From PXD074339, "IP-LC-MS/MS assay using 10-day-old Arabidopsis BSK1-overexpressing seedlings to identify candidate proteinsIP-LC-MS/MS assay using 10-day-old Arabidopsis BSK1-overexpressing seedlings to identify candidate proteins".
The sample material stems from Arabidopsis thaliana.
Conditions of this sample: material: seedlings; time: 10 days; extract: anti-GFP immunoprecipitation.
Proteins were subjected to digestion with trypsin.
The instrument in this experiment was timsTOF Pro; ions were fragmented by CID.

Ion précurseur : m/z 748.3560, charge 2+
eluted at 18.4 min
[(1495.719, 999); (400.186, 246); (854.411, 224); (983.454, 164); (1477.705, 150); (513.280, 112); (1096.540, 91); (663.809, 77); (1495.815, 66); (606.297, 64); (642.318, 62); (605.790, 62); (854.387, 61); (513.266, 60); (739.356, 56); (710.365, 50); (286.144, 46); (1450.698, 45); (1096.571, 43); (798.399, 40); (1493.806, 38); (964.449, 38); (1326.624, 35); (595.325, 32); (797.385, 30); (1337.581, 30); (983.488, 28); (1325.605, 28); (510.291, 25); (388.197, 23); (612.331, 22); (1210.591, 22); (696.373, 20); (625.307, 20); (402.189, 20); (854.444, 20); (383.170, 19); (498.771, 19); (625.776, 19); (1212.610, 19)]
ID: (cam)-IDNLEGSDEYKR
Match probability: 85%
Modified residues: carbamidomethylation on the N-terminus; Chemical formula: C62H98N18O25; Mass error: +1.6 ppm; Intensity explained: 69%; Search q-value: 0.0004
Annotated peaks: y4 at 595.325, y5 at 710.365, y6 at 797.385, y7 at 854.411, y8 at 983.454, y9 at 1096.540, y10 at 1210.591, y10++ at 605.790, y11 at 1325.605, b2 at 286.144, b3 at 400.186, b4 at 513.266, b5 at 642.318, prec-H2O++ at 739.356, prec at 1495.719, y10++ 13C at 606.297